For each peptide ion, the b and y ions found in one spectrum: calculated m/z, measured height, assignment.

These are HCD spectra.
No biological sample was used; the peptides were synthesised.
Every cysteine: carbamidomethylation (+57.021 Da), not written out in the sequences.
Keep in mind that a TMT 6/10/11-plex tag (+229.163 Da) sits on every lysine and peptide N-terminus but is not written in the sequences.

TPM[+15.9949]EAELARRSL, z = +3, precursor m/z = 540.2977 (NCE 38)
132.102 4 y1
219.134 5 y2
301.690 26 y5(2+)
331.218 68 b1
358.232 65 y6(2+)
375.235 11 y3
422.754 2 y7(2+)
428.271 3 b2
458.272 100 y8(2+)
522.793 14 y9(2+)
575.306 18 b3
602.373 4 y5
644.838 16 y11(2+)
700.880 44 b10(2+)
704.349 26 b4
715.457 3 y6
775.386 6 b5
904.428 7 b6

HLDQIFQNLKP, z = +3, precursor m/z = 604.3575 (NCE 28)
116.071 8 y1
298.174 4 b3(2+)
362.203 100 b4(2+)
418.745 85 b5(2+)
473.328 64 y2
480.313 3 b2
492.279 27 b6(2+)
556.309 36 b7(2+)
586.413 28 y3
595.340 16 b3
613.330 34 b8(2+)
669.872 24 b9(2+)
700.456 38 y4
723.399 59 b4
828.514 26 y5
836.483 72 b5
848.501 11 b10(2+)
975.582 11 y6
983.551 28 b6

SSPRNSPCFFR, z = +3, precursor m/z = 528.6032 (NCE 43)
175.119 100 y1
317.202 25 b1
322.187 13 y2
329.198 18 b4(2+)
363.673 13 y5(2+)
386.219 15 b5(2+)
404.234 68 b2
429.735 33 b6(2+)
469.256 15 y3
478.262 3 b7(2+)
501.287 4 b3
542.261 2 y8(2+)
558.277 25 b8(2+)
590.788 5 y9(2+)
629.286 16 y4
631.811 5 b9(2+)
634.304 2 y10(2+)
726.339 29 y5
813.371 10 y6
927.414 11 y7

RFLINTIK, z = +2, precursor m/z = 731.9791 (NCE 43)
376.276 100 y1
386.271 91 b1
489.360 12 y2
533.340 27 b2
590.407 11 y3
646.424 12 b3
704.450 16 y4
759.508 12 b4
817.534 12 y5
873.551 9 b5

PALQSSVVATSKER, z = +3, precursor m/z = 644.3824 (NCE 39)
175.119 100 y1
304.162 6 y2
327.223 2 b1
331.213 3 y3(2+)
374.729 3 y4(2+)
425.253 3 y5(2+)
460.772 6 y6(2+)
510.306 6 y7(2+)
511.344 22 b3
603.356 4 y9(2+)
639.403 12 b4
646.872 3 y10(2+)
710.901 5 y11(2+)
726.435 7 b5
748.451 6 y4
767.444 8 y12(2+)
802.962 4 y13(2+)
813.467 19 b6
849.499 10 y5
912.535 16 b7
920.536 15 y6
1019.605 10 y7
1118.673 4 y8
1292.737 8 y10

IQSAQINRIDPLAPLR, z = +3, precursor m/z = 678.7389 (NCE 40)
175.119 25 y1
343.254 9 b1
385.256 8 y3
456.293 5 y4
471.313 7 b2
558.345 9 b3
569.377 2 y5
570.838 8 b8(2+)
627.380 2 b9(2+)
629.382 11 b4
666.430 100 y6
684.893 57 b10(2+)
733.420 5 b11(2+)
757.441 18 b5
781.457 4 y7
782.452 3 y14(2+)
789.962 9 b12(2+)
825.480 9 b13(2+)
846.481 4 y15(2+)
870.525 5 b6
874.007 1 b14(2+)
894.541 3 y8
930.549 2 b15(2+)
984.568 3 b7
1140.669 3 b8

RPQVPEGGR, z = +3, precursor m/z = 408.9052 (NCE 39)
175.119 30 y1
193.639 8 b1(2+)
232.140 1 y2
242.166 6 b2(2+)
258.132 23 y5(2+)
289.162 42 y3
306.195 16 b3(2+)
355.729 12 b4(2+)
386.271 4 b1
404.256 5 b5(2+)
418.204 23 y4
420.222 3 y8(2+)
468.777 20 b6(2+)
483.324 30 b2
497.288 17 b7(2+)
515.257 100 y5
525.798 15 b8(2+)
611.383 5 b3
614.326 8 y6
710.451 2 b4
742.384 2 y7
839.437 15 y8

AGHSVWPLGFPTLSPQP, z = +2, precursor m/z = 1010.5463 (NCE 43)
116.071 5 y1
244.129 4 y2
301.207 11 b1
341.182 21 y3
358.229 18 b2
428.214 2 y4
495.288 43 b3
539.306 2 b8(2+)
567.817 8 b9(2+)
582.320 99 b4
681.388 100 b5
867.467 64 b6
964.520 7 b7
1077.604 5 b8
1134.626 10 b9
1281.694 4 b10

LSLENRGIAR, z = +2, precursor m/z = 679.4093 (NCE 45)
175.119 100 y1
246.156 11 y2
343.254 53 b1
359.240 4 y3
416.262 38 y4
430.286 58 b2
464.770 3 y8(2+)
471.782 9 b6(2+)
500.293 8 b7(2+)
543.370 35 b3
672.413 50 b4
686.406 7 y6
786.456 25 b5
928.532 6 y8
999.578 14 b7
1015.564 5 y9

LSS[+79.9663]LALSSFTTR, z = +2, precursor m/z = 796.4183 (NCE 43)
175.119 96 y1
276.167 20 y2
343.254 100 b1
430.286 32 b2
524.283 11 y4
611.315 13 y5
698.347 15 y6
781.406 15 b5
811.431 12 y7
882.468 13 y8
995.552 13 y9